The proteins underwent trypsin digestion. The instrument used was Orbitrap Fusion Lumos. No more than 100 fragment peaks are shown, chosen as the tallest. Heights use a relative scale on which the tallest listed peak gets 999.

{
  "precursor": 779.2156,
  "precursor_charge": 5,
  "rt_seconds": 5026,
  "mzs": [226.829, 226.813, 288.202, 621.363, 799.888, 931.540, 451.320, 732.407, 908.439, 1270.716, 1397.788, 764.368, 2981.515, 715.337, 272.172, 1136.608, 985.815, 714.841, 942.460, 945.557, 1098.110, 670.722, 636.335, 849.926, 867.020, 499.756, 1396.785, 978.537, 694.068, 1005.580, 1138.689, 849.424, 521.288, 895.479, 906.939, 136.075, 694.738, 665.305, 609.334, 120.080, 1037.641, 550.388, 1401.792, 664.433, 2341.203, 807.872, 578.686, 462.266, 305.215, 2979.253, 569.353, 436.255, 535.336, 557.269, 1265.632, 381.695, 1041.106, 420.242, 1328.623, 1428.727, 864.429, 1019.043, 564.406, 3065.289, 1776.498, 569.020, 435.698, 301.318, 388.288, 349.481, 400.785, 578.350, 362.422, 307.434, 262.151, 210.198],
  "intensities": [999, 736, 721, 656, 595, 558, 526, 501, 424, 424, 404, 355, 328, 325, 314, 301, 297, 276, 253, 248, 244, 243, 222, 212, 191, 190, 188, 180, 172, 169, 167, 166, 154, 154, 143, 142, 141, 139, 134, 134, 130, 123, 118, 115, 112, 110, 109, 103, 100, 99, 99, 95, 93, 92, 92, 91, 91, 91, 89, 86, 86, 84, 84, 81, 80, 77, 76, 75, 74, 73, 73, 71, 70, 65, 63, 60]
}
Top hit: [TMTpro]-GK[TMTpro]RPLMGAIAEEFADVAVVTDDNPRTEEPR
Confidence: 90%
Mods: a TMTpro tag on the N-terminus and a TMTpro tag on K2; Monoisotopic mass: 3891.0446 Da; Intensity explained: 37%; Bond coverage: 13 of 29; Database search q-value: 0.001
Peak identities: 272.172: y2, 499.756: y8(2+), 557.269: y9(2+), 665.305: y11(2+), 714.841: y12(2+), 764.368: y13(2+), 799.888: y14(2+), 849.424: y15(2+), 906.939: y16(2+), 942.460: y17(2+), 535.336: b10(3+), 867.020: b11(2+), 578.350: b11(3+), 931.540: b12(2+), 621.363: b12(3+), 694.068: b14(3+), 1098.110: b15(2+), 732.407: b15(3+), 120.080: imm F, 305.215: tag ion, 578.686: b11(3+) iso1, 715.337: y12(2+) iso1, 849.926: y15(2+) iso1
Likely co-fragmented peptide: [TMTpro]-DTPLTLPLDIR, 2+, precursor 779.46. Ions: 288.202: y2, 521.288: b2, 945.557: b6, 1037.641: y9, 1138.689: y10, 1270.716: b9